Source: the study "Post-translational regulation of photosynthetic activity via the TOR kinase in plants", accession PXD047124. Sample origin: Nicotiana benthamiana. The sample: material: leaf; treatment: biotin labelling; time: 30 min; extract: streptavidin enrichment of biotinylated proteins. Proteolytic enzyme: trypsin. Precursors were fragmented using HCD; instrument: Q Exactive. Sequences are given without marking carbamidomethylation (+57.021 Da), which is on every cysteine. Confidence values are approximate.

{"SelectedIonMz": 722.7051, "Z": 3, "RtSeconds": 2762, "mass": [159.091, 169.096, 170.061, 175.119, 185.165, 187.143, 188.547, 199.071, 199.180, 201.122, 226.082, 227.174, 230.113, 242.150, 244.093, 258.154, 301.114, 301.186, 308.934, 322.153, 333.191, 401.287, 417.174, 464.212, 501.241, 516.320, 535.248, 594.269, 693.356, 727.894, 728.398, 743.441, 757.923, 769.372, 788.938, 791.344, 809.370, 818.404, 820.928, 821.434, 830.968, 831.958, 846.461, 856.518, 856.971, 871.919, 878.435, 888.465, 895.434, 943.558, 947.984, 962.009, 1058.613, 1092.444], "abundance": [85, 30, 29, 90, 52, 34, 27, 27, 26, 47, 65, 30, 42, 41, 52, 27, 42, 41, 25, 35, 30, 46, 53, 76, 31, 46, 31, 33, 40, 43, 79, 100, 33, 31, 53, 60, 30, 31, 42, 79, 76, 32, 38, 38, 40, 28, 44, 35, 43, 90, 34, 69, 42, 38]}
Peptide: ENFDFRPGM(ox)ISINLDLLR
ID confidence: 99%
Chemical formula: C96H152N26O29S | Calculated mass: 2165.0939 Da | Mass error: -0.2 ppm | Matched intensity: 35% | Cleavages seen: 11 of 17 | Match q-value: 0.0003 | Observed mass: 2165.093 Da
Matched peaks:
175.12 → y1 +R
401.29 → y3 +LL
516.32 → y4 +D
743.44 → y6 +NL
856.52 → y7 +I
943.56 → y8 +S
830.97 → y14++
888.47 → y15++ +D
962.01 → y16++ +F
244.09 → b2 +EN
809.37 → b6
769.37 → b13++
226.08 → b2-H2O
791.34 → b6-H2O
1092.44 → b9-H2O